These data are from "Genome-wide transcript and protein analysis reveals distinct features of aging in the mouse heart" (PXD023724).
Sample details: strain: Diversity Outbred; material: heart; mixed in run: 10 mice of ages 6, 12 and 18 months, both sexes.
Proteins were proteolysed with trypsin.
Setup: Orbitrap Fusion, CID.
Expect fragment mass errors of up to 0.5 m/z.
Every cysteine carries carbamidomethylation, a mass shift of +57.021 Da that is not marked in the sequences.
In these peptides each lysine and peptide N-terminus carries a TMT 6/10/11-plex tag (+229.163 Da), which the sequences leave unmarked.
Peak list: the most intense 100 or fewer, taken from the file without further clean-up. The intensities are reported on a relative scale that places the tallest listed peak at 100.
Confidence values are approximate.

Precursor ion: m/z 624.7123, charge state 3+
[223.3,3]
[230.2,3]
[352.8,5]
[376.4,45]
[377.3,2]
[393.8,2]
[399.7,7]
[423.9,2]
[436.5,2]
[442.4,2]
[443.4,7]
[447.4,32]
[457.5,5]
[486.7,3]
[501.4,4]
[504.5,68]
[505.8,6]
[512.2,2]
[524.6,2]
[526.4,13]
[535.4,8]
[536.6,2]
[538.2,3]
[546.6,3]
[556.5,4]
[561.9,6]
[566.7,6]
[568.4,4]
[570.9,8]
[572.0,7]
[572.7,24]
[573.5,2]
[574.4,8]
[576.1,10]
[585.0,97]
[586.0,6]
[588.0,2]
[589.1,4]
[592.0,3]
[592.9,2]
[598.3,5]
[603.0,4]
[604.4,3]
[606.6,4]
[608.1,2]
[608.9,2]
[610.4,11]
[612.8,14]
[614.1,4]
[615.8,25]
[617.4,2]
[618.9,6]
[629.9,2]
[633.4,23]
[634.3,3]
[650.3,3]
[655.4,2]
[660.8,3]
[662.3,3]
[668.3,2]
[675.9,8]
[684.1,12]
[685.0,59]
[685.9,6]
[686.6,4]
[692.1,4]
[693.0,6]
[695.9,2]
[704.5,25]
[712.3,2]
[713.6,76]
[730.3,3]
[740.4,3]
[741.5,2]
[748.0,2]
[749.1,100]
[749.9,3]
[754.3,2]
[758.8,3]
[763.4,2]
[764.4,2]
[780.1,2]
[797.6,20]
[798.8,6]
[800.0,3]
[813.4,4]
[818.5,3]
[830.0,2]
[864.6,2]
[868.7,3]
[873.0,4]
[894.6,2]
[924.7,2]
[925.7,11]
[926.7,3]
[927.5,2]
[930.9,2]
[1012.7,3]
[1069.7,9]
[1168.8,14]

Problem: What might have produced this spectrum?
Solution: {"VLELIQSGVAEGAK": 0.99}

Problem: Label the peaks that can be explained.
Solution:
376.4,y1
447.4,y2
504.5,y3
633.4,y4
704.5,y5
442.4,b2
797.6,b5
925.7,b6
1012.7,b7
1069.7,b8
535.4,b8(2+)
1168.8,b9
585.0,b9(2+)
685.0,b11(2+)
713.6,b12(2+)
749.1,b13(2+)
526.4,b8-H2O(2+)
576.1,b9-H2O(2+)
675.9,b11-H2O(2+)
377.3,y1 M+1
634.3,y4 M+1
798.8,b5 M+1
926.7,b6 M+1